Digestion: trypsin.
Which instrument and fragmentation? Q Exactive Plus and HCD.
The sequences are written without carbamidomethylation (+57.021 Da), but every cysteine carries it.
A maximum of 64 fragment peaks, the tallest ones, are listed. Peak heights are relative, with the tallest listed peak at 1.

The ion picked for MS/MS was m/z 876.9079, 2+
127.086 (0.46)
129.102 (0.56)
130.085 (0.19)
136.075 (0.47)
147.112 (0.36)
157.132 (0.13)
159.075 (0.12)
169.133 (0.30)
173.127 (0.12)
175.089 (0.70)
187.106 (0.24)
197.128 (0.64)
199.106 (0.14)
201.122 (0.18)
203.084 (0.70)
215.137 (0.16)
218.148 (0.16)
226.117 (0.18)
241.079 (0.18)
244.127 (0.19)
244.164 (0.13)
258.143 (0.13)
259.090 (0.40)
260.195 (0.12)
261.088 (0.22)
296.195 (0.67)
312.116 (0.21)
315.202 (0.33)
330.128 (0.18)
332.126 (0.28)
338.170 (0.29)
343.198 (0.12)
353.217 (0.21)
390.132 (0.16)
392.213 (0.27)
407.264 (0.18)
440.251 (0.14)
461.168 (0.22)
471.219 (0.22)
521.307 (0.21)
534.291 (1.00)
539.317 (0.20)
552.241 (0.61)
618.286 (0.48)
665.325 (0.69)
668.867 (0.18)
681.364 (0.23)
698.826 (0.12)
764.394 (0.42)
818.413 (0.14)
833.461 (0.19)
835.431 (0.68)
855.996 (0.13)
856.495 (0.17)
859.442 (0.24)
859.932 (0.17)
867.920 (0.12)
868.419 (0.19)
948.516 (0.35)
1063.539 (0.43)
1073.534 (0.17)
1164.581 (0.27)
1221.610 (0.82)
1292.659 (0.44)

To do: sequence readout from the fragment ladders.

The 2+ precursor ion, m/z 876.9079, has neutral mass 1751.801 Da.

The y series is read from the C-terminus and starts from water plus a proton (19.018):
y1 147.112: +128.094 = K
y2 218.148: +71.036 = A
y4 392.213: +174.065 = a mass that would fit S + S
y5 552.241: +160.028 = C(+57.02)
y6 665.325: +113.084 = L/I
y7 764.394: +99.069 = V
y8 835.431: +71.037 = A
y9 948.516: +113.085 = L/I
y10 1063.539: +115.023 = D
y11 1164.581: +101.042 = T
y12 1221.610: +57.029 = G
y13 1292.659: +71.049 = A
The last y ion falls 460.15 short of MH+, which corresponds to an open gap

Series: b; read from: N-terminus; start: a proton (1.007):
b2 203.084: +202.077 = perhaps A + M, or D + S, or T + T (order unknown)
b3 332.126: +129.042 = a mass that would fit E
b4 461.168: +129.042 = E

Reading, N- to C-terminus: {202.077}{129.042}EAGTDLAVLC{174.065}AK (unresolved stretches are given as masses). L is written for L/I.

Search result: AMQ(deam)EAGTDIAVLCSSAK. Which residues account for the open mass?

- AM: calculated 202.078, observed 202.077
- Q(deam): calculated 129.043, observed 129.042
- SS: calculated 174.064, observed 174.065
Calculated mass 1751.807 Da; observed 1751.801 Da.

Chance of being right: 0.99
What each peak is: 129.10: y1-18, 130.09: y1-17, 147.11: y1, 159.08: internal-GT, 175.09: a2, 201.12: y2-17, 203.08: b2, 218.15: y2, 241.08: internal-Q(deam)E-18, 259.09: internal-Q(deam)E, 261.09: internal-MQ(deam), 312.12: internal-Q(deam)EA-18, 330.13: internal-Q(deam)EA, 332.13: b3, 390.13: internal-MQ(deam)E, 392.21: y4, 461.17: b4, 552.24: y5, 665.33: y6, 764.39: y7, 835.43: y8, 948.52: y9, 1063.54: y10, 1164.58: y11, 1221.61: y12, 1292.66: y13